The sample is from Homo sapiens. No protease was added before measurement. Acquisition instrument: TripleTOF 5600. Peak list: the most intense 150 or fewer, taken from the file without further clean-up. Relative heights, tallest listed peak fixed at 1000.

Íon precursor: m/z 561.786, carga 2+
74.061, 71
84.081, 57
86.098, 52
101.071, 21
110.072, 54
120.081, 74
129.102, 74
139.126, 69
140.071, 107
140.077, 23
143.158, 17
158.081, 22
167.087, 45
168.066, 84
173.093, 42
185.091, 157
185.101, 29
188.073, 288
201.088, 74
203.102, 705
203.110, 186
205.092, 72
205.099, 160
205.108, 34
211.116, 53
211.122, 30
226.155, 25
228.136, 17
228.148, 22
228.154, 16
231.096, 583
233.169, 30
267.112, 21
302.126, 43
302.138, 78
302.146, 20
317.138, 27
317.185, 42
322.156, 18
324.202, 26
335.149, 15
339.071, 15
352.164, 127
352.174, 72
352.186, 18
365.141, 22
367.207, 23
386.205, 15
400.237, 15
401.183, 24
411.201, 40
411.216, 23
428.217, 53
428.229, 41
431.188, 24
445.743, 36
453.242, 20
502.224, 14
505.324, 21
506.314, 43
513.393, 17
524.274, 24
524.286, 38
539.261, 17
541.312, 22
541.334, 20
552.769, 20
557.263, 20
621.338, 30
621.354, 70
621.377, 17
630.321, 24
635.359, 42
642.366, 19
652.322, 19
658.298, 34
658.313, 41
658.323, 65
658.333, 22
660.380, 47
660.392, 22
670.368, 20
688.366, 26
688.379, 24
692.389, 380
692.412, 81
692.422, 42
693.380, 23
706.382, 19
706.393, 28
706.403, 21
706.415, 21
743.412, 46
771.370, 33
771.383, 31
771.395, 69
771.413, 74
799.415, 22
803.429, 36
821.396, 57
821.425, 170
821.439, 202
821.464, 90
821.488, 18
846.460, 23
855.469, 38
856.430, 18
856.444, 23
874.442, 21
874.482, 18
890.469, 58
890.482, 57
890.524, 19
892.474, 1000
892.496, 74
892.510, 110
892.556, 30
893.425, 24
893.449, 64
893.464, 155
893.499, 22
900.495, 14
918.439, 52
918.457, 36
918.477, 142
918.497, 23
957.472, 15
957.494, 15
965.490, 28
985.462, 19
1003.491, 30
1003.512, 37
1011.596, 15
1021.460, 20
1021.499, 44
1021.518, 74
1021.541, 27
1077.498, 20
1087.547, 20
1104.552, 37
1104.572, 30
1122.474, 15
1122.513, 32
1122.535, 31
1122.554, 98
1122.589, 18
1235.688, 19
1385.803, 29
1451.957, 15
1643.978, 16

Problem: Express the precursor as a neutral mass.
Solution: Computed: 1121.557 Da. Method: (m/z − 1.00728) × 2.

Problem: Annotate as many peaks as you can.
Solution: 74.061 (a1) | 86.098 (imm. L/I) | 120.081 (imm. F) | 173.093 (internal-EA-CO) | 201.088 (internal-EA) | 203.102 (a2) | 205.099 (y1) | 228.148 (internal-AR) | 231.096 (b2) | 302.138 (b3) | 352.164 (y2) | 386.205 (b7²⁺) | 411.216 (y6²⁺) | 428.229 (internal-AEAR) | 502.224 (b5) | 552.769 (parent-H2O²⁺) | 621.354 (y4) | 630.321 (a6) | 658.313 (b6) | 692.389 (y5) | 771.395 (b7) | 803.429 (y6-H2O) | 821.425 (y6) | 874.442 (y7-H2O) | 890.469 (a8) | 892.474 (y7) | 918.477 (b8) | 1003.491 (y8-H2O) | 1021.518 (y8) | 1122.554 (parent)

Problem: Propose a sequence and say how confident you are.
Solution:
1. TEAEARIFW [0.99]

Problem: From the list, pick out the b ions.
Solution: b2, b3, b5, b6, b7 and b8.

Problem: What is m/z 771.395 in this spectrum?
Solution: Peak at m/z 771.395, assigned b7: the first 7 residues (TEAEARI), charge 1+.

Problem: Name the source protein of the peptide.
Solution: Golgi apparatus membrane protein TVP23 homolog A (TVP23A, A6NH52), residues 117 to 125.

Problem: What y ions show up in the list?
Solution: y1, y2, y4, y5, y6, y7 and y8.